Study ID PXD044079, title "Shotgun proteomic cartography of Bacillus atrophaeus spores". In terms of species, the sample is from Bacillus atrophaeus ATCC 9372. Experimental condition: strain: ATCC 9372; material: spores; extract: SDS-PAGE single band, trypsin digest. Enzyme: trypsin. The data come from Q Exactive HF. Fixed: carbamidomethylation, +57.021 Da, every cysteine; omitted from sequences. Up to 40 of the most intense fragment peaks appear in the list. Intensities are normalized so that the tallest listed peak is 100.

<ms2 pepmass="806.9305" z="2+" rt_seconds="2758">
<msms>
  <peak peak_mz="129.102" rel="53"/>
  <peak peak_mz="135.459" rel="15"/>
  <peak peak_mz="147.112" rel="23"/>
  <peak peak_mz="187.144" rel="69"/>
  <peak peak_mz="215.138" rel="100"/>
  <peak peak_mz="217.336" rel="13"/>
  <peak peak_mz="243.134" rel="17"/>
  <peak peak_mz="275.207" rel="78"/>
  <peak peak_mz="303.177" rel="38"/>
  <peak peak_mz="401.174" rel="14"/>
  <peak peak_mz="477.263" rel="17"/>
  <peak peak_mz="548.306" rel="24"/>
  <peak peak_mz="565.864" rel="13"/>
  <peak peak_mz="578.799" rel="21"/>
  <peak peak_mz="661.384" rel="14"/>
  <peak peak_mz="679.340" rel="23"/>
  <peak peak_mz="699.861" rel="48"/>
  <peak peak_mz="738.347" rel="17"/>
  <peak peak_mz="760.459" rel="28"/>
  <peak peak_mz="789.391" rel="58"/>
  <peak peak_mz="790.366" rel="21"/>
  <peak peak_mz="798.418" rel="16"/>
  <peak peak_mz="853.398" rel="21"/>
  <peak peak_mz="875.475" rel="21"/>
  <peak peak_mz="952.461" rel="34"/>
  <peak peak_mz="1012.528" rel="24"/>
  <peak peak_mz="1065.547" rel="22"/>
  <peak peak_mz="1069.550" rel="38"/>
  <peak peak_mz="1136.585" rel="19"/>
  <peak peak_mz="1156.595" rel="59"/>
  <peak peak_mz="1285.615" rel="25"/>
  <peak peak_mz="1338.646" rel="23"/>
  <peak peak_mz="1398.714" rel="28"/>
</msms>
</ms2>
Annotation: y1 +K 147.112; y2 +K 275.207; y4 +SD 477.263; y5 +A 548.306; y6 +I 661.384; y7 +V 760.459; y8 +D 875.475; y9 +H 1012.528; y10 +G 1069.550; y11 +S 1156.595; y11++ 578.799; y12 +E 1285.615; y13 +L 1398.714; y13++ 699.861; b2 +TL 215.138; b8 853.398; b9 +V 952.461; b10 +I 1065.547; b11 +A 1136.585; b13 +SD 1338.646; y1-H2O 129.102; a2 187.144; prec-NH3++ 798.418; int. LE 243.134
Candidate peptides:
1. TLLESGHDVIASDKK	confident, 99%
PTMs: none | Molecular formula: C69H117N19O25 | Theoretical neutral mass: 1611.8468 Da | Backbone bonds with an ion: 12 of 14 | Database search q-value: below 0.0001 | Source protein: NAD-dependent epimerase/dehydratase (BATR1942_02400, A0ABN3Z690) | Residues: 42-56 | Organism: Bacillus atrophaeus